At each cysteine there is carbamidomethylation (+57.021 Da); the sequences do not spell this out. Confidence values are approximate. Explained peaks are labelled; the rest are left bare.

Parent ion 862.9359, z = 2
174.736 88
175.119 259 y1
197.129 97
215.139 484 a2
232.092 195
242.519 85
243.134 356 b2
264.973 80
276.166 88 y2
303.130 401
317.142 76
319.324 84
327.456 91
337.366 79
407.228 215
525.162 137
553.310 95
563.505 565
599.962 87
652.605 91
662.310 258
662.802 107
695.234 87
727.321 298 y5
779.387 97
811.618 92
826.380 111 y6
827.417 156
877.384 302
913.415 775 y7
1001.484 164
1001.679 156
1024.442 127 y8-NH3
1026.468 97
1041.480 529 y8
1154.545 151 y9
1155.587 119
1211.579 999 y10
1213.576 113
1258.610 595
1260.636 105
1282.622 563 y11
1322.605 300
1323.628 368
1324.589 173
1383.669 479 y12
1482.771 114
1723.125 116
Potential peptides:
  EIVTAGLQSVCYQTR: near certain
Modifications: only the fixed ones; Calculated monoisotopic mass: 1723.8563 Da; Bond coverage: 11 of 14; Protein: Glycerol kinase 1 (glpK1, Q9HY41); Organism: Pseudomonas aeruginosa; Order taken from the database: E1-I2, C11-Q13

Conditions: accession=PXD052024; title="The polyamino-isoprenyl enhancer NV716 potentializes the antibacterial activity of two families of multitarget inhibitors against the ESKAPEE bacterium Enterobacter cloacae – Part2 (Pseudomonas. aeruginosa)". Sampled organism(s): Pseudomonas aeruginosa BWHPSA046. Conditions of this sample: strain: PAO1; material: total cell lysate; extract: streptavidin enrichment of desthiobiotin-clicked proteins. Peptides were produced with trypsin as the protease. The instrument was Q Exactive Plus. Fragment peaks have been charge-reduced to 1+ wherever their charge could be determined.